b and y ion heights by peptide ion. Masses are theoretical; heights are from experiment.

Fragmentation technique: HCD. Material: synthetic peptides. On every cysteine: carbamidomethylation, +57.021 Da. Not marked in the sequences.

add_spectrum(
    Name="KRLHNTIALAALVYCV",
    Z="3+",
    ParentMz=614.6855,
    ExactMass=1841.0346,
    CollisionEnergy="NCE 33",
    mz_array=[595.362, 651.904, 278.117, 701.438, 559.843, 118.086, 524.325, 441.180, 782.970, 467.783, 432.264, 1189.716, 862.985, 934.558, 750.437, 1302.800, 535.346, 285.203, 398.287],
    intensity_array=[999, 864, 580, 473, 334, 216, 116, 107, 89, 81, 24, 22, 22, 15, 15, 14, 14, 9, 8],
    assignment=["b11 2+", "b12 2+", "y2", "b13 2+", "b10 2+", "y1", "b9 2+", "y3", "b14 2+", "b8 2+", "b7 2+", "b11", "b15 2+", "b8", "b6", "b12", "b4", "b2", "b3"]
)

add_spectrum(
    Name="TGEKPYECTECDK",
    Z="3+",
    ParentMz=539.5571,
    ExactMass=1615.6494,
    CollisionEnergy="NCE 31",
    mz_array=[758.308, 652.261, 812.291, 1201.450, 159.076, 551.213, 422.170, 805.373, 665.276, 676.330, 601.229, 406.649, 403.190, 729.797, 941.334, 262.140, 147.113, 288.119, 326.634, 1104.397, 965.403, 416.214, 483.205, 513.267, 338.669, 1066.451],
    intensity_array=[999, 854, 733, 585, 494, 447, 402, 392, 370, 334, 322, 202, 189, 177, 157, 139, 135, 89, 85, 66, 60, 52, 50, 41, 26, 22],
    assignment=["y12 2+", "y5", "y6", "y9", "b2", "y4", "y3", "b7", "y10 2+", "b6", "y9 2+", "y6 2+", "b7 2+", "y11 2+", "y7", "y2", "y1", "b3", "y5 2+", "y8", "b8", "b4", "b8 2+", "b5", "b6 2+", "b9"]
)

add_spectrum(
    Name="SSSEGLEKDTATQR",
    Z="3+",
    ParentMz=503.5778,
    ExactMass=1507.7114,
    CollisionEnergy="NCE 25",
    mz_array=[667.831, 559.794, 711.347, 175.071, 624.315, 404.225, 475.262, 691.337, 474.741, 576.310, 531.283, 175.119, 410.220, 517.735, 467.212, 553.254, 391.146, 819.432, 303.178, 690.294, 933.416, 202.616, 262.103, 948.474, 238.135, 288.659],
    intensity_array=[999, 350, 216, 201, 162, 80, 79, 63, 45, 40, 35, 28, 21, 20, 18, 16, 14, 13, 12, 11, 11, 10, 10, 8, 8, 6],
    assignment=["y12 2+", "y10 2+", "y13 2+", "b2", "y11 2+", "y3", "y4", "y6", "y8 2+", "y5", "y9 2+", "y1", "y7 2+", "b10 2+", "b9 2+", "b11 2+", "b4", "y7", "y2", "b7", "b9", "y3 2+", "b3", "y8", "y4 2+", "y5 2+"]
)

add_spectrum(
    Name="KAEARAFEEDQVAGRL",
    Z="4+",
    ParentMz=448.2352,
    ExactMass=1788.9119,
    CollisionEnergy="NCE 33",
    mz_array=[416.262, 574.273, 345.224, 515.330, 516.759, 452.238, 638.302, 387.716, 208.634, 288.203, 132.102, 1147.538, 200.139, 444.233, 258.169, 627.357, 903.468, 329.182, 508.754, 774.426, 643.389, 425.870, 1032.511, 556.320, 314.182, 278.664, 379.711, 687.836, 758.416],
    intensity_array=[999, 283, 270, 202, 112, 105, 98, 53, 44, 42, 30, 27, 26, 18, 18, 15, 14, 13, 12, 10, 10, 8, 7, 7, 6, 5, 4, 3, 2],
    assignment=["y4", "b10 2+", "y3", "y5", "b9 2+", "b8 2+", "b11 2+", "b7 2+", "y4 2+", "y2", "y1", "b10", "b2", "y8 2+", "y5 2+", "b6", "b8", "b3", "y9 2+", "b7", "y6", "b11 3+", "b9", "b5", "b6 2+", "b5 2+", "y7 2+", "b12 2+", "y7"]
)

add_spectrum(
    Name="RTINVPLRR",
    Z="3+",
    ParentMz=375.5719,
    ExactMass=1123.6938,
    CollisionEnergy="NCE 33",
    mz_array=[485.283, 484.804, 175.119, 541.357, 371.240, 271.182, 584.352, 434.280, 258.156, 475.798, 444.304, 377.738, 794.488, 331.220, 243.145, 754.468, 320.716, 186.124, 166.114, 640.425, 968.600, 867.552],
    intensity_array=[999, 474, 424, 365, 347, 268, 134, 118, 78, 76, 53, 50, 37, 36, 31, 27, 25, 24, 16, 13, 11, 10],
    assignment=["b4", "y8 2+", "y1", "y4", "b3", "y4 2+", "b5", "y7 2+", "b2", "b8 2+", "y3", "y6 2+", "b7", "y2", "b4 2+", "y6", "y5 2+", "b3 2+", "y2 2+", "y5", "y8", "y7"]
)

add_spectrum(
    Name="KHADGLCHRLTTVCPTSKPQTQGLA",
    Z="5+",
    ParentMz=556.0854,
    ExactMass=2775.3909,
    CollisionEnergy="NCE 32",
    mz_array=[745.388, 825.404, 695.854, 550.605, 497.261, 452.225, 464.238, 203.139, 266.161, 858.760, 645.330, 967.970, 924.454, 622.331, 688.347, 644.322, 538.264, 337.198, 797.067, 763.384, 1032.017, 594.806, 714.378, 430.556, 616.638, 311.669],
    intensity_array=[999, 443, 326, 264, 189, 158, 116, 112, 94, 71, 69, 57, 56, 56, 49, 44, 40, 38, 36, 35, 35, 30, 29, 21, 19, 15],
    assignment=["b13 2+", "b14 2+", "b12 2+", "b14 3+", "b13 3+", "b4", "b12 3+", "y2", "b2", "b23 3+", "b11 2+", "b17 2+", "b16 2+", "b6", "b18 3+", "y12 2+", "b9 2+", "b3", "b21 3+", "b20 3+", "b18 2+", "b10 2+", "y7", "b11 3+", "b16 3+", "b6 2+"]
)

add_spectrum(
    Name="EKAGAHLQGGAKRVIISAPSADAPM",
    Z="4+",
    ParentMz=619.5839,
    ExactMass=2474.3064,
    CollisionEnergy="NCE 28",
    mz_array=[247.111, 720.062, 894.516, 743.741, 1079.590, 658.041, 318.148, 681.720, 596.680, 815.481, 858.997, 150.058, 629.030, 728.403, 758.939, 258.145, 329.182],
    intensity_array=[999, 454, 290, 220, 85, 63, 60, 57, 52, 37, 31, 31, 30, 29, 20, 16, 10],
    assignment=["y2", "b22 3+", "b18 2+", "b23 3+", "b22 2+", "b20 3+", "y3", "b21 3+", "b18 3+", "b16 2+", "b17 2+", "y1", "b19 3+", "y14 2+", "b15 2+", "b2", "b3"]
)

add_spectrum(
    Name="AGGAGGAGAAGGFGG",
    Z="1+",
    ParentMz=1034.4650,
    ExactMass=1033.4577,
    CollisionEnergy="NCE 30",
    mz_array=[570.263, 314.146, 442.204, 499.226, 641.300, 371.167, 465.209, 593.268, 257.124, 394.172, 755.343, 778.348, 280.129, 536.246, 902.411, 698.322, 664.305, 721.326, 186.087, 337.151, 906.406, 959.433, 849.385, 963.428, 129.066],
    intensity_array=[999, 667, 627, 623, 533, 511, 429, 427, 314, 266, 252, 236, 222, 218, 202, 196, 170, 165, 120, 95, 83, 43, 41, 34, 28],
    assignment=["b9", "b5", "b7", "b8", "b10", "b6", "y6", "y8", "b4", "y5", "b12", "y11", "y3", "y7", "b13", "b11", "y9", "y10", "b3", "y4", "y13", "b14", "y12", "y14", "b2"]
)

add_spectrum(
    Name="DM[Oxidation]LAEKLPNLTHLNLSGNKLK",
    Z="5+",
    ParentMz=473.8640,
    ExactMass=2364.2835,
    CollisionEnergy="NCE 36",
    mz_array=[263.070, 147.113, 516.967, 646.388, 774.946, 260.197, 559.356, 376.154, 726.420, 562.333, 612.857, 873.515, 759.472, 447.191, 669.399, 493.803, 597.360, 323.698, 388.292, 831.489, 437.261, 986.599, 664.053, 576.233, 554.661, 216.134, 817.412, 502.335, 380.240, 375.224, 280.182, 446.602, 251.671, 408.907],
    intensity_array=[999, 954, 578, 467, 459, 400, 373, 265, 245, 227, 174, 165, 142, 141, 137, 130, 125, 121, 105, 102, 99, 90, 77, 67, 64, 57, 55, 45, 44, 44, 36, 29, 27, 27],
    assignment=["b2", "y1", "y14 3+", "y6", "y14 2+", "y2", "y5", "b3", "y13 2+", "y10 2+", "y11 2+", "y8", "y7", "b4", "y12 2+", "y9 2+", "y16 3+", "y6 2+", "y3", "y15 2+", "y8 2+", "y9", "y18 3+", "b5", "y15 3+", "y6 3+", "b7", "y4", "y7 2+", "y10 3+", "y5 2+", "y12 3+", "y4 2+", "y11 3+"]
)

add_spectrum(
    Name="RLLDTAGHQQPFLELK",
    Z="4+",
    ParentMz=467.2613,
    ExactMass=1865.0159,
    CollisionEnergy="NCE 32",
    mz_array=[560.797, 260.197, 147.113, 498.303, 502.324, 496.767, 270.192, 383.277, 599.351, 746.445, 649.392, 432.738, 373.726, 634.343, 389.239, 570.314, 742.381, 727.410, 598.825, 864.469],
    intensity_array=[999, 960, 944, 792, 658, 526, 514, 444, 410, 360, 305, 185, 170, 169, 145, 133, 109, 99, 96, 73],
    assignment=["b10 2+", "y2", "y1", "b4", "y4", "b9 2+", "b2", "b3", "b5", "y6", "y5", "b8 2+", "y6 2+", "y11 2+", "y3", "y9 2+", "y13 2+", "b7", "y10 2+", "b8"]
)

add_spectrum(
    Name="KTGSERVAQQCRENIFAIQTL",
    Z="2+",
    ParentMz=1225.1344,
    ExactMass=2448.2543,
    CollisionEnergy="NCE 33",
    mz_array=[974.015, 765.876, 1045.034, 1109.063, 822.897, 1159.587, 988.492, 659.347, 952.973, 1110.563, 701.354, 957.511, 829.453, 1204.668, 1161.087, 1038.536, 132.102, 361.208, 233.150, 1082.052, 879.439],
    intensity_array=[999, 491, 441, 391, 355, 317, 313, 309, 296, 296, 282, 221, 215, 202, 166, 120, 116, 113, 113, 108, 105],
    assignment=["y16 2+", "b13 2+", "b18 2+", "b19 2+", "b14 2+", "b20 2+", "b17 2+", "b6", "b16 2+", "y19 2+", "b12 2+", "b9", "b8", "y10", "y20 2+", "y17 2+", "y1", "y3", "y2", "y18 2+", "b15 2+"]
)

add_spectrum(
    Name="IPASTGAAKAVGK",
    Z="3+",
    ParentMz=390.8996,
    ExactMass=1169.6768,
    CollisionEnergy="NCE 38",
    mz_array=[204.134, 374.240, 303.203, 701.430, 147.113, 401.743, 351.219, 502.335, 399.229, 573.372, 445.259, 802.478, 644.409, 889.510, 322.708, 480.777, 211.144, 287.190, 960.547, 251.671, 282.181, 529.304, 598.320],
    intensity_array=[999, 617, 355, 343, 338, 307, 260, 228, 219, 202, 184, 125, 107, 95, 90, 88, 81, 62, 61, 54, 19, 17, 5],
    assignment=["y2", "y4", "y3", "y8", "y1", "y9 2+", "y8 2+", "y5", "b9 2+", "y6", "y10 2+", "y9", "y7", "y10", "y7 2+", "y11 2+", "b2", "y6 2+", "y11", "y5 2+", "b3", "y12 2+", "b7"]
)

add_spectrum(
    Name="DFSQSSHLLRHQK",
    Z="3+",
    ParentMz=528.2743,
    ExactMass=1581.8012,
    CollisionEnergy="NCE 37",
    mz_array=[660.860, 553.315, 681.415, 794.500, 147.113, 466.283, 509.799, 263.103, 1105.623, 568.331, 412.230, 617.344, 931.558, 1018.590, 275.171, 350.135],
    intensity_array=[999, 442, 309, 244, 232, 193, 181, 170, 158, 146, 124, 121, 114, 71, 69, 46],
    assignment=["y11 2+", "y9 2+", "y5", "y6", "y1", "y7 2+", "y8 2+", "b2", "y9", "y4", "y3", "y10 2+", "y7", "y8", "y2", "b3"]
)